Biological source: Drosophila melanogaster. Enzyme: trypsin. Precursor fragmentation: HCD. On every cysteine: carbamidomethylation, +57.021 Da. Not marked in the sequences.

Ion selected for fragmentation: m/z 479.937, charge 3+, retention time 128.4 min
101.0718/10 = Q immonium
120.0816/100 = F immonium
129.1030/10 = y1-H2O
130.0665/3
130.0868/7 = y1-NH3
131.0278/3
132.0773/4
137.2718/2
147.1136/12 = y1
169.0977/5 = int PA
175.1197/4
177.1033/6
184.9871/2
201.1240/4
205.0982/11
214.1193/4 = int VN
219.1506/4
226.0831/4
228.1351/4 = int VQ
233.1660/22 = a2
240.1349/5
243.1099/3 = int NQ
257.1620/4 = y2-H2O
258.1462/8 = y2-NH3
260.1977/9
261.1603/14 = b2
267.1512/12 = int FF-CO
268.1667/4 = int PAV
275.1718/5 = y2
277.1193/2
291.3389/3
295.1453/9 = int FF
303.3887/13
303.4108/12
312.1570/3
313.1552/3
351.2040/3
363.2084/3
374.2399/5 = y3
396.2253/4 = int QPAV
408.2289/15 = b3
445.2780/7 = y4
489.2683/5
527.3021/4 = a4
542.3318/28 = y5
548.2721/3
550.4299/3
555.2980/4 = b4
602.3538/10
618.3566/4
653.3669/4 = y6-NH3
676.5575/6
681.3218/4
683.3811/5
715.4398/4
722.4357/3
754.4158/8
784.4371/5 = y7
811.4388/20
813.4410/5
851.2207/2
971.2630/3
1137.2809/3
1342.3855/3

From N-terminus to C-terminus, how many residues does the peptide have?
12 amino acid residues.

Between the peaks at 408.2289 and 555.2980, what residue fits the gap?
The step is 147.0691; phenylalanine (F) has residue mass 147.0684 and matches it.

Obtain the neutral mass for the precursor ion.
Applying (m/z − 1.00728) × 3 yields 1436.789 Da.

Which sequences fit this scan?
FLFFVNQPAVQK
Estimated confidence: 99%

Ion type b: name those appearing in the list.
b2, b3 and b4.

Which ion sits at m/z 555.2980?
At m/z 555.2980 the ion is b4, which denotes the first 4 residues (FLFF), charge 1+.

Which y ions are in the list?
y1, y2, y3, y4, y5 and y7.

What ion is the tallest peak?
The identity of the m/z 120.0816 peak is F immonium: the immonium ion of phenylalanine.